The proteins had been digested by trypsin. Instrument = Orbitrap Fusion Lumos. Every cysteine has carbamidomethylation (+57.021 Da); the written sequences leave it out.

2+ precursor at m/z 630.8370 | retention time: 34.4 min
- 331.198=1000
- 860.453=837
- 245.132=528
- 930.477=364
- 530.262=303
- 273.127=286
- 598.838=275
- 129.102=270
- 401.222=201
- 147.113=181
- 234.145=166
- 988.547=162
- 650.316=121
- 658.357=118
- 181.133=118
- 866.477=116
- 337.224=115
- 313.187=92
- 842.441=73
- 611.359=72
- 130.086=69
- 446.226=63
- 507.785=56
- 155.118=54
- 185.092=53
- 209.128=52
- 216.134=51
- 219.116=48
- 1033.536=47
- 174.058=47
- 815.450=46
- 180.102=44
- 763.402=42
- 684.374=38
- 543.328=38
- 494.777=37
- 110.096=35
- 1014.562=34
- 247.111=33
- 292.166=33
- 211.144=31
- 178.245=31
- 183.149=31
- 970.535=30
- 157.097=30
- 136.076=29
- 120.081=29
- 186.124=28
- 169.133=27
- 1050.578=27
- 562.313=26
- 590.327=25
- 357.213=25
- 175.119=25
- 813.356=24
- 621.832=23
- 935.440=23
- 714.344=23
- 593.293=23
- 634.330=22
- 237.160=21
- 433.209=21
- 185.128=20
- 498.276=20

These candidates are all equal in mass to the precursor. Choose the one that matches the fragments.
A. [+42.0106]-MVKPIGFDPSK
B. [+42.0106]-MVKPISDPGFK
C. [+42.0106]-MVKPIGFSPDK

A: [+42.0106]-MVKPIGFDPSK. Match counts for b and y ions: 17 for A, 11 for B and 14 for C.

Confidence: strong
Peaks accounted for:
F immonium: 120.081
y1-H2O+: 129.102
y1-NH3+: 130.086
y1+: 147.113
internal-PS-CO: 157.097
b1+: 174.058
internal-PI-CO: 183.149
internal-PS: 185.092
internal-PI: 211.144
y2-H2O+: 216.134
y2+: 234.145
a2+: 245.132
b2+: 273.127
y3-H2O+: 313.187
y3+: 331.198
b3+: 401.222
internal-IGFD: 433.209
y4+: 446.226
y9++: 494.777
b4+: 498.276
internal-PIGFD: 530.262
y5+: 593.293
b5+: 611.359
precursor-H2O++: 621.832
y6+: 650.316
y7+: 763.402
b7+: 815.450
y8-H2O+: 842.441
y8+: 860.453
b8+: 930.477
y9-H2O+: 970.535
y9+: 988.547